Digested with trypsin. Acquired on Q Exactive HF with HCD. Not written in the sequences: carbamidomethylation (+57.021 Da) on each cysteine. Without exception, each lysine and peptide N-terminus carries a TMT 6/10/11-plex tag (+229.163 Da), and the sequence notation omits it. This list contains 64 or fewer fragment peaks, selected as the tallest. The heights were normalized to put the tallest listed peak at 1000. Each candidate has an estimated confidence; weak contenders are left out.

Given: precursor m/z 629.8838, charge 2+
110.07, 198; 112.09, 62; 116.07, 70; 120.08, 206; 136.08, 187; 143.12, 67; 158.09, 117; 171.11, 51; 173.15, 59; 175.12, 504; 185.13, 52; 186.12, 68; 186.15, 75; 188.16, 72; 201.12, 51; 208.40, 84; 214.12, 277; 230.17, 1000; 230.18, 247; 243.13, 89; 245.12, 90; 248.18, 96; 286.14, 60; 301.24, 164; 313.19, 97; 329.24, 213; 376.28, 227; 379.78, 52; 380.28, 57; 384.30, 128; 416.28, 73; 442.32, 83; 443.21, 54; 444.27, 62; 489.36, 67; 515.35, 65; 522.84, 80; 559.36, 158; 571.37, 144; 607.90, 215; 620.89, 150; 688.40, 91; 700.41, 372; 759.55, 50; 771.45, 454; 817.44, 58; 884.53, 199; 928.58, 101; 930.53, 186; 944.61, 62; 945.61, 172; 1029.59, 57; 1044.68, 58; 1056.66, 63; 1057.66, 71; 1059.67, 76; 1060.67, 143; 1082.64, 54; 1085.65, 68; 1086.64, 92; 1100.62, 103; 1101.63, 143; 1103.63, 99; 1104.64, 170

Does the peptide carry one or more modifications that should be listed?
No, none to report.

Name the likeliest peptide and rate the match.
VLEEALLSR
ID confidence: high, 99%
Alternative assignments: none close

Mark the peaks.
{"175.12": "y1", "559.36": "y5", "688.40": "y6", "817.44": "y7", "930.53": "y8", "329.24": "b1", "442.32": "b2", "571.37": "b3", "700.41": "b4", "771.45": "b5", "884.53": "b6", "158.09": "y1-NH3", "245.12": "y2-NH3", "301.24": "a1", "443.21": "internal-LEEA", "112.09": "immonium R-NH3", "230.17": "whole tag"}

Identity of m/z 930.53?
The peak at m/z 930.53 comes from y8, that is, the last 8 residues (LEEALLSR), charge 1+.